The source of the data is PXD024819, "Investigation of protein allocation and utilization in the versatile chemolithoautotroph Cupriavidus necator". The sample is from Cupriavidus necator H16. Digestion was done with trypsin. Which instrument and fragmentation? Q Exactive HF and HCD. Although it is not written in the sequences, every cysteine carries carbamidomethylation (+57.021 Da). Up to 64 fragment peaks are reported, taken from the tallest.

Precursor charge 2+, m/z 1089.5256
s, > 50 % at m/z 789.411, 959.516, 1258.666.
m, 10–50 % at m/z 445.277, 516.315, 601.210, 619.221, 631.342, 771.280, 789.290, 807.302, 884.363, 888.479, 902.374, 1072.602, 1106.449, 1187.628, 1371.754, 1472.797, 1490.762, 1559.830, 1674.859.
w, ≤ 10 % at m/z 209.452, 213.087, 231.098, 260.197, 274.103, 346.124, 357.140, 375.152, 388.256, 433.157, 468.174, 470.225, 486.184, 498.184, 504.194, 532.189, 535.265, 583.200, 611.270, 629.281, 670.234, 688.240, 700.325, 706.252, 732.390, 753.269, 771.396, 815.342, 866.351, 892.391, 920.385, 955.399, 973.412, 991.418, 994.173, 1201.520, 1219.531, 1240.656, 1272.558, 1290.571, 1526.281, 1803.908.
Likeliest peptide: SGETEDSTIADIAVGTN[Deamidated]AGQIK
Reliability: 0.99
Other contenders: none found
Molecular formula: C89H148N24O39
Monoisotopic mass: 2177.0336 Da
Backbone bonds with an ion: 18 of 21
Taxon: Cupriavidus necator
Observed mass: 2177.037 Da
Stretches of unproven order: S1-E3, I21-K22
Fragment ions: y2 at 260.197; y3 at 388.256; y4 at 445.277; y5 at 516.315; y6 at 631.342; y7 at 732.390; y8 at 789.411; y9 at 888.479; y10 at 959.516; y11 at 1072.602; y12 at 1187.628; y13 at 1258.666; y14 at 1371.754; y15 at 1472.797; y16 at 1559.830; y17 at 1674.859; y18 at 1803.908; b3 at 274.103; b4 at 375.152; b5 at 504.194; b6 at 619.221; b7 at 706.252; b8 at 807.302; b9 at 920.385; b10 at 991.418; b11 at 1106.449; b12 at 1219.531; b13 at 1290.571; y8-H2O at 771.396; y13-H2O at 1240.656; b4-H2O at 357.140; b5-H2O at 486.184; b6-H2O at 601.210; b7-H2O at 688.240; b8-H2O at 789.290; b9-H2O at 902.374; b10-H2O at 973.412; b12-H2O at 1201.520; b13-H2O at 1272.558; a9 at 892.391; int(ET-H2O) at 213.087; int(ET) at 231.098; int(TED) at 346.124; int(TEDS) at 433.157